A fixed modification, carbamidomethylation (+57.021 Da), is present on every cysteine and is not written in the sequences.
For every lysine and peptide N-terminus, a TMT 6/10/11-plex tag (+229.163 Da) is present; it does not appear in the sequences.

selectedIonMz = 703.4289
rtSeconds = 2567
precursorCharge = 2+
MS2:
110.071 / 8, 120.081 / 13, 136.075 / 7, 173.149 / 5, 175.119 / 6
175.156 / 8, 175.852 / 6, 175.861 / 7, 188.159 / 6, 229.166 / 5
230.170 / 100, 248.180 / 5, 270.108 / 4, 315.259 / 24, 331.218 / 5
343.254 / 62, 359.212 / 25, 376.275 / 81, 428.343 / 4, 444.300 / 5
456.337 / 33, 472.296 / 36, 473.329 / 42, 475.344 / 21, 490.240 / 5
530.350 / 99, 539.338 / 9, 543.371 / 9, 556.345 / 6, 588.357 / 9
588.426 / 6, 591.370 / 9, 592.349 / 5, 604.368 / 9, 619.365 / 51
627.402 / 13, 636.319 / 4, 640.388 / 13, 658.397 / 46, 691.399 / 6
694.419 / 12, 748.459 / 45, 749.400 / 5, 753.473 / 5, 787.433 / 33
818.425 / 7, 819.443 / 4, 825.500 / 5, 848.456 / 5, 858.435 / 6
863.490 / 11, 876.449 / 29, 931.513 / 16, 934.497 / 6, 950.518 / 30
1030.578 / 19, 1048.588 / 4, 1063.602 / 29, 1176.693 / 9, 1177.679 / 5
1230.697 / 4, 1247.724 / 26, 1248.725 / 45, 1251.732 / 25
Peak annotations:
230.170	tag ion
315.259	a1
343.254	b1
376.275	y1
428.343	a2
456.337	b2
475.344	y2
543.371	b3
588.426	y3
640.388	b4-H2O
658.397	b4
694.419	precursor-H2O^2
748.459	y4
818.425	b5
863.490	y5
931.513	b6
950.518	y6
1030.578	b7
1063.602	y7
Assignment: LLSDCLVK
Match probability: 99%
Modifications: only the fixed ones; Chemical formula: C57[13C]8H114N12[15N]2O17S; Calculated monoisotopic mass: 1404.8416 Da; Mass error: +1.2 ppm; Matched intensity: 47%; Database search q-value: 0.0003; Observed mass: 1404.843 Da; Order taken from the database: none
Probably mixed in: LLGNPTGGDSFQSMPK, charge 3, m/z 703.05; its peaks: y2 473.329, y3 604.368, b4 627.402, y4 691.399, b6 825.500

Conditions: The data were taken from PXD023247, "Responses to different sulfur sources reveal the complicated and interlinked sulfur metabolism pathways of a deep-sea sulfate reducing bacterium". The sample analysed here came from Oceanidesulfovibrio marinus. Recorded for this sample: run type: fraction series; strain: CS1; material: cells. For digestion, trypsin was used. MS/MS on Q Exactive Plus, fragmentation by HCD.